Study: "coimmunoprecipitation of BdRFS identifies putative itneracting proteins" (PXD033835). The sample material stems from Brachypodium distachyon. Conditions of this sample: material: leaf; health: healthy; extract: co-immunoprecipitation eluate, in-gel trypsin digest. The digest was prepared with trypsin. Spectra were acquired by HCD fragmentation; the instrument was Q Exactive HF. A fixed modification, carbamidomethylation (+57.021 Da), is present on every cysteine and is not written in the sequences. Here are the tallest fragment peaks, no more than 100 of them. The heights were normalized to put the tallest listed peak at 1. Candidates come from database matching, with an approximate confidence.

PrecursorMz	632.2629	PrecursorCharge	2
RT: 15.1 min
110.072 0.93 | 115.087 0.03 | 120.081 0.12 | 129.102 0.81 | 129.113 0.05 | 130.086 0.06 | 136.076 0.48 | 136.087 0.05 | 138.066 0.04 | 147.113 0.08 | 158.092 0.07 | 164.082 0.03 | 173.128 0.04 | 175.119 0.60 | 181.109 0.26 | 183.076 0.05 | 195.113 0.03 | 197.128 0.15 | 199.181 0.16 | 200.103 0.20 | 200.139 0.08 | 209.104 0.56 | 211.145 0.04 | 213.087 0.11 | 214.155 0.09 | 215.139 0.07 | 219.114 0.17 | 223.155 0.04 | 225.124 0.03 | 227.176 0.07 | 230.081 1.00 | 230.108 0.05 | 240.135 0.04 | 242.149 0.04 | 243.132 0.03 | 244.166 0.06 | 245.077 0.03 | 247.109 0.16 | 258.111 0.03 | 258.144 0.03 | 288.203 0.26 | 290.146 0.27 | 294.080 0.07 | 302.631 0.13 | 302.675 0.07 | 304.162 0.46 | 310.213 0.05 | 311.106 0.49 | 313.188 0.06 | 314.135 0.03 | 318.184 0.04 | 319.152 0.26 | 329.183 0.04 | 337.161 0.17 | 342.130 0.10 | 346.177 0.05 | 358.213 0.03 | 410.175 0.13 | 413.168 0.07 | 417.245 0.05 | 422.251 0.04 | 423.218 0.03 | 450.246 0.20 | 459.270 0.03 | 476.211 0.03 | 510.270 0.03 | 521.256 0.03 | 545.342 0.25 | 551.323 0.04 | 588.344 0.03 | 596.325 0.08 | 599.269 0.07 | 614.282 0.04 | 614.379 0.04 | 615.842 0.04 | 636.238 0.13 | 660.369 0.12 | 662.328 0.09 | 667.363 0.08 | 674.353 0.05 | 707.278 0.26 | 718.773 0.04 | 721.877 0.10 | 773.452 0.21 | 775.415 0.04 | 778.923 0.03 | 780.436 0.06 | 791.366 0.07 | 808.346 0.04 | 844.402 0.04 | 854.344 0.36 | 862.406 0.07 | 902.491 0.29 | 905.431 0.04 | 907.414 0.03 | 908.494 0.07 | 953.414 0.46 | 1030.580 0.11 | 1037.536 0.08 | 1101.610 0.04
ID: YM[+15.9949]VFACADS[+27.9949]R
P(correct): 0.90
Modified residues: oxidation on M2 and formylation on S9 | Formula: C53H78N14O18S2 | Theoretical neutral mass: 1262.5060 Da | Mass error: +4.2 ppm | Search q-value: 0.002 | Organism: Brachypodium distachyon
Peak identities: y_1 = 175.119, b_2 = 311.106, immonium Y = 136.076, y_8 = 953.414, y_7 = 854.344, y_2 = 290.146, y_6 = 707.278, b_2-CH4SO = 247.109, b_3 = 410.175, y_5 = 636.238, immonium F = 120.081, y_1-NH3 = 158.092, b_3-CH4SO = 346.177, immonium R = 129.113, y_4 = 476.211